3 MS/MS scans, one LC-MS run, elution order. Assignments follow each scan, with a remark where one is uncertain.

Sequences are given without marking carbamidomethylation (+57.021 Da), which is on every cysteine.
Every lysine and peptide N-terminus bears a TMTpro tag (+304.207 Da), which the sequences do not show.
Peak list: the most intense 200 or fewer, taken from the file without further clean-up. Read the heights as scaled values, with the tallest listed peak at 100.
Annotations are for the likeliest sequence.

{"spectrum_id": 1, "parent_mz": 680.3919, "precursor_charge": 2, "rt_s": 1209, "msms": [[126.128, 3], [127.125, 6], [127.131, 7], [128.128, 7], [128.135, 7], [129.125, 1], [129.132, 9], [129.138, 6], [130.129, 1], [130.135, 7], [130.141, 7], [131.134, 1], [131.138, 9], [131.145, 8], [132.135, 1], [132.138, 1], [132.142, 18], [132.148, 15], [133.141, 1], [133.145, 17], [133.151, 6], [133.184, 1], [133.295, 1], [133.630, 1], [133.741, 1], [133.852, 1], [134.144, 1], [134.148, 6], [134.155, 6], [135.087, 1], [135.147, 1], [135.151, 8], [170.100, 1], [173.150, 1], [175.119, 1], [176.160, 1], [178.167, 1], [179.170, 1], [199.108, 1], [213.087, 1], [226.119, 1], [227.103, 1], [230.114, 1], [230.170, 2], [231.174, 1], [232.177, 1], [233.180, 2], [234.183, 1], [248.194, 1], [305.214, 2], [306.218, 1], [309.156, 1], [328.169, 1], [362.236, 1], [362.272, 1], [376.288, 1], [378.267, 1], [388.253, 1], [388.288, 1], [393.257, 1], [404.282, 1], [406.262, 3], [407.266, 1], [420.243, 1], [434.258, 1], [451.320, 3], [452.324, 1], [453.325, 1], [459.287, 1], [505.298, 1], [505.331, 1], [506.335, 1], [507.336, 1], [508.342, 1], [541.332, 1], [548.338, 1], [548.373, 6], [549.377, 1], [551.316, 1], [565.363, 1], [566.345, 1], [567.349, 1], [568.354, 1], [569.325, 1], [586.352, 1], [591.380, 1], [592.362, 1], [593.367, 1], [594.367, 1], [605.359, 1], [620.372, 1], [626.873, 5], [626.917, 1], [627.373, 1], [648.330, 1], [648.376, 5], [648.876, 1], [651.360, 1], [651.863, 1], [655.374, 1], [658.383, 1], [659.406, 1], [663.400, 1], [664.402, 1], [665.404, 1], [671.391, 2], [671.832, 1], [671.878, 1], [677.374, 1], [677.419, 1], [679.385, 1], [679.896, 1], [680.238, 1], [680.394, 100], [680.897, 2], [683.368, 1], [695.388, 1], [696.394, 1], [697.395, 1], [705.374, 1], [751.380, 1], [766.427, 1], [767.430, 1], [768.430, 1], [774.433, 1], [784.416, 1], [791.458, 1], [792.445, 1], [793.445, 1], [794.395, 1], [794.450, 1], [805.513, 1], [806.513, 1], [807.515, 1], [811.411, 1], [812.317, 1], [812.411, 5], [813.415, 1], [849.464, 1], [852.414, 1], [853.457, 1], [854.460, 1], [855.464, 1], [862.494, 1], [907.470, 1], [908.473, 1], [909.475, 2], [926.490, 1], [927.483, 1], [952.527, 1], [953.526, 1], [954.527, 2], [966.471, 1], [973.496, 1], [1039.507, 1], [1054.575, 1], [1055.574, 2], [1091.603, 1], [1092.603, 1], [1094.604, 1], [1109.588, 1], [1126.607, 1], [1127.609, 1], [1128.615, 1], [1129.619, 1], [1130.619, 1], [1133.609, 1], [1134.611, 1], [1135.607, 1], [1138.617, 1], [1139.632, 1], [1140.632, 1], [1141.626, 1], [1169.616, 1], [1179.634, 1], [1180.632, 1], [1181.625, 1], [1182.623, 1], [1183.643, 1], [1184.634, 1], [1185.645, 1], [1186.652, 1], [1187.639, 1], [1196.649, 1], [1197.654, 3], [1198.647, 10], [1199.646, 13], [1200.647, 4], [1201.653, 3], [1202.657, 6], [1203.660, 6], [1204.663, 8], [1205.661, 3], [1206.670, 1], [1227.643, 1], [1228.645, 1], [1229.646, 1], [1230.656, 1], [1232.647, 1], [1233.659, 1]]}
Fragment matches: -
Sequences that fit: no peptide assigned

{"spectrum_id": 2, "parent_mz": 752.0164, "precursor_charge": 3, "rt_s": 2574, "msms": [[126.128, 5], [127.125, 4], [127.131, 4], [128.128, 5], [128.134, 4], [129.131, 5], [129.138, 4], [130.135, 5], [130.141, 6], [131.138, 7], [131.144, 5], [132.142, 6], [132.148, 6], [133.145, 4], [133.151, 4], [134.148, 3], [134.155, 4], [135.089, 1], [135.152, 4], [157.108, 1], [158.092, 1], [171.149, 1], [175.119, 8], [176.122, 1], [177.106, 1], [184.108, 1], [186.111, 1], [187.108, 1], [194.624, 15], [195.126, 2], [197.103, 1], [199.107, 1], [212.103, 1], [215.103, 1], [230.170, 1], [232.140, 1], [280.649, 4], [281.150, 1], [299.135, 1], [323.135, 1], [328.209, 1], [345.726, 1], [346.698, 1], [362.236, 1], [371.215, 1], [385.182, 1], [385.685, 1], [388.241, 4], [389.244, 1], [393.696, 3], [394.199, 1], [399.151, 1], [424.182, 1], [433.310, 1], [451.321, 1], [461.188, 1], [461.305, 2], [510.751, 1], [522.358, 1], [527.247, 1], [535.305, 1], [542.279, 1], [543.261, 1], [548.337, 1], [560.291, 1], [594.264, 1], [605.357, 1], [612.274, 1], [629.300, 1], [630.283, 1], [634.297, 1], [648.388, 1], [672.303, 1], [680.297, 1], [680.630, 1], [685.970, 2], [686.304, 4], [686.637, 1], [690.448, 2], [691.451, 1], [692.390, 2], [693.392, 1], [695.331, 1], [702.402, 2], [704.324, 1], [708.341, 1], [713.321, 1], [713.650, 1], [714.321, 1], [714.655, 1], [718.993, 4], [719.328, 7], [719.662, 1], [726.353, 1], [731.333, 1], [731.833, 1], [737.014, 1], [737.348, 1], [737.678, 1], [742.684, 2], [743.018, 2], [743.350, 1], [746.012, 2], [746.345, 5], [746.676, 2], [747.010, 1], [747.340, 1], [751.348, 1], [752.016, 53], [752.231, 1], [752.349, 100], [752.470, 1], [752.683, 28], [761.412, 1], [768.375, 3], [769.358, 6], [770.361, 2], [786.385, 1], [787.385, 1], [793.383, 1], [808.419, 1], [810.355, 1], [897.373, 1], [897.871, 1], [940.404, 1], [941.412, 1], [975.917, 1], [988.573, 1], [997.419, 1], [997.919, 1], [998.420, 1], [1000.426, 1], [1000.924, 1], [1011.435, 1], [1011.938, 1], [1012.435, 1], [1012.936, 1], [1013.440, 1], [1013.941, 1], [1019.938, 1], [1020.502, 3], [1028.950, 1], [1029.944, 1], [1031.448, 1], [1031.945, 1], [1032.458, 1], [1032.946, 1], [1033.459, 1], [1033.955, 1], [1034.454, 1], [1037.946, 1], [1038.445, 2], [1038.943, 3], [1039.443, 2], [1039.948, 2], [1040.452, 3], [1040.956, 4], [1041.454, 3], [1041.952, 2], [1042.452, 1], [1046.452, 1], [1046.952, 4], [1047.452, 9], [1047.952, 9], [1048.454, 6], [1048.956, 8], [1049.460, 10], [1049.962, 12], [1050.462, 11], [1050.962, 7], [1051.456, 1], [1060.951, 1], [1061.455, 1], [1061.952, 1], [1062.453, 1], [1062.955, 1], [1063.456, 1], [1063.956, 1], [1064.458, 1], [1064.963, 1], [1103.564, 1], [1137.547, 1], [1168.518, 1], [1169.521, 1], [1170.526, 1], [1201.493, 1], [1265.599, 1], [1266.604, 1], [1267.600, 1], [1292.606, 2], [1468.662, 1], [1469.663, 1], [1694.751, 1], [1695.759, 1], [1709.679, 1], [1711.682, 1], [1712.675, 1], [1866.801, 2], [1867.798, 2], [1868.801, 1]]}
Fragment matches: -
Sequences that fit: no confident match

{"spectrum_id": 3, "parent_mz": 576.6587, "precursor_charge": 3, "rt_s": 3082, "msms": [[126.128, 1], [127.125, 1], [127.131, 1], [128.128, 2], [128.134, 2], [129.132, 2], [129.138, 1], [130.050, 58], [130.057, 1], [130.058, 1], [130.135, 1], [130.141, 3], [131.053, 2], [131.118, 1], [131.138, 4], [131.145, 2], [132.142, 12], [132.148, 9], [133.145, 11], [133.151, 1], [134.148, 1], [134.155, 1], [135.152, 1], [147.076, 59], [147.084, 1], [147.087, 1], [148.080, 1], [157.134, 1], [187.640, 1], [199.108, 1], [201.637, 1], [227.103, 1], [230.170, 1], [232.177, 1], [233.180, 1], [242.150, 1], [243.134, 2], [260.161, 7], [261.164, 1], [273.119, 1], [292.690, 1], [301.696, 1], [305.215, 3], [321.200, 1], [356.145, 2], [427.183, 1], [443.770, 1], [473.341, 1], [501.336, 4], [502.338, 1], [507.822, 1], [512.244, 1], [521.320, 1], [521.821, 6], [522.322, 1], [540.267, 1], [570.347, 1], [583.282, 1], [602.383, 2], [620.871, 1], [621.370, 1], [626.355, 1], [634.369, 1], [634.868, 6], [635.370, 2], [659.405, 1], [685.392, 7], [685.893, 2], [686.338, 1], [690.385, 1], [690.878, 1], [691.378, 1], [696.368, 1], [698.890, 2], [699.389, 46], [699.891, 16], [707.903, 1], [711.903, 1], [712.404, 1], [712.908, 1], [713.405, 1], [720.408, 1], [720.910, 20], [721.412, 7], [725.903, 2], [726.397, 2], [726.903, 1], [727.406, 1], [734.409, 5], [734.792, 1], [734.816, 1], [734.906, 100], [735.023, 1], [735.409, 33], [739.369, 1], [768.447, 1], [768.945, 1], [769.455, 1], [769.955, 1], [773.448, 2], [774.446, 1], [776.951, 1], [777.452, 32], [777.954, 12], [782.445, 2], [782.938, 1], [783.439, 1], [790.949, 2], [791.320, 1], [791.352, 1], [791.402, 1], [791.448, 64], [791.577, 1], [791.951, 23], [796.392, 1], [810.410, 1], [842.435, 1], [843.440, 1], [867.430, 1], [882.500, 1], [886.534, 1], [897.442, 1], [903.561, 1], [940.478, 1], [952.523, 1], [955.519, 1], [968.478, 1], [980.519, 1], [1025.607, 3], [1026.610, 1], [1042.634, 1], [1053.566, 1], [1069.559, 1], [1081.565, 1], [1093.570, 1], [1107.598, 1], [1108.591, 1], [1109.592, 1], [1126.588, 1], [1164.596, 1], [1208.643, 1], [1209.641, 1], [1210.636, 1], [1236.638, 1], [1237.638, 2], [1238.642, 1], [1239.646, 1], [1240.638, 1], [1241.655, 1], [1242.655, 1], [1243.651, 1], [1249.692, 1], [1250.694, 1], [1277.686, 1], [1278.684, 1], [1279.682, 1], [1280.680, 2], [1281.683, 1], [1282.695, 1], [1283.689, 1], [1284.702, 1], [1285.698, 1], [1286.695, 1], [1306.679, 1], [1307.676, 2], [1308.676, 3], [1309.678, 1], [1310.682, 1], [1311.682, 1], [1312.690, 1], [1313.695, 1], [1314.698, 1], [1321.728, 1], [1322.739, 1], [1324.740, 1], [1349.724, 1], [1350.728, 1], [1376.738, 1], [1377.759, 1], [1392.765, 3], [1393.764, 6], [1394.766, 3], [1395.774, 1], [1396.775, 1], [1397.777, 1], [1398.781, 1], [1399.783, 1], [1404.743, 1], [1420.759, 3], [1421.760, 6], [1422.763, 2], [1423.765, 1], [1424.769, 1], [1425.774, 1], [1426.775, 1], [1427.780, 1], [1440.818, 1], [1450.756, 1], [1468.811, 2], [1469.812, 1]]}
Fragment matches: -
Sequences that fit: unassigned

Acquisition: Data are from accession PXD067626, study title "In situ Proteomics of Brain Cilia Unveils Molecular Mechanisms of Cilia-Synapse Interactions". The sample originates from Mus musculus. Streptavidin bead enrichment of biotinylated proteins, on-bead trypsin digestion, TMTpro labelling, pooling, high-pH reversed-phase fractionation (6 or 12 fractions); nanoLC on Accucore C18 with FAIMS on Orbitrap Exploris 480 or Ascend, HCD MS2. The sample: extract: streptavidin-enriched biotinylated proteins; fraction: fraction 4. Proteins were proteolysed with trypsin. Fragmentation used: HCD.